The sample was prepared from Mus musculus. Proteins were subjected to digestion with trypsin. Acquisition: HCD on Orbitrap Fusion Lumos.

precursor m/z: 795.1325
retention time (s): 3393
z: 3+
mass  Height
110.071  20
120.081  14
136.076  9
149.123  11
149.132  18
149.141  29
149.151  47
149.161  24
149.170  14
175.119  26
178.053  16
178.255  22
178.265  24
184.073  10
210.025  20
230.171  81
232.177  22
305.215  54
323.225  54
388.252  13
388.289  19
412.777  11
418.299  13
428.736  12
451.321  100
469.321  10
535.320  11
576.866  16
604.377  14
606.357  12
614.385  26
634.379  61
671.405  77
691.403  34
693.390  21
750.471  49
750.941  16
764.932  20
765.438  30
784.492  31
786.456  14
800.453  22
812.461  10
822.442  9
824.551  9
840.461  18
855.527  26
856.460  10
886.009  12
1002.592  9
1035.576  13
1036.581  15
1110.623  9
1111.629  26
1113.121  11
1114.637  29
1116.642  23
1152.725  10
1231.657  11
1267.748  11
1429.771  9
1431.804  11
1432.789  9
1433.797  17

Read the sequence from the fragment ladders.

The precursor is at m/z 795.1325, its charge is 3+, and its neutral mass is 2382.376 Da.

y ladder, starting at 19.018 for water plus a proton, read from the C-terminus:
y1 451.321: +432.303 = K(+304.21)
y2 614.385: +163.064 = Y
y3 671.405: +57.020 = G
y4 784.492: +113.087 = L/I
y5 855.527: +71.035 = A
y6 1002.592: +147.065 = F
y7 1116.642: +114.050 = N
y8 1231.657: +115.015 = a gap consistent with D
Gap between the last y ion and the whole peptide (MH+): 1151.73 = residues left unassigned

b series, reading in from the N-terminus, initial value a proton (1.007):
b2 824.551: +823.544 = a gap consistent with K(+304.21) + S, after taking off the terminal +304.21
b? 1152.725: +328.174 = residues left unassigned
b? 1267.748: +115.023 = a gap consistent with D

Putting the steps together: [gap 823.544][gap 328.174][gap 115.023]NFALGYK[TMTpro]. This is not a full sequence. L stands for leucine or isoleucine, which have the same mass.

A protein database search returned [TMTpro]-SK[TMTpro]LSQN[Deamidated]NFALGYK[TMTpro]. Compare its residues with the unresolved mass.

823.544 = [TMTpro]-SK[TMTpro] (calculated 823.541)
328.174 = LSQ (calculated 328.175)
115.023 = N[Deamidated] (calculated 115.027)
The whole peptide comes to 2382.373 Da, against 2382.376 measured.

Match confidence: secure, 99%
Annotated peaks: Imm-F (120.081) | Imm-Y (136.076) | intact tag (305.215) | b2^2+ (412.777) | y1 (451.321) | b3^2+ (469.321) | b5^2+ (576.866) | y2 (614.385) | b6^2+ (634.379) | y3 (671.405) | b7^2+ (691.403) | b8^2+ (764.932) | b8^2+ 13C (765.438) | y4 (784.492) | b9^2+ (800.453) | b2 (824.551) | y5 (855.527) | y6 (1002.592) | y7 (1116.642) | b5 (1152.725) | y8 (1231.657) | b6 (1267.748)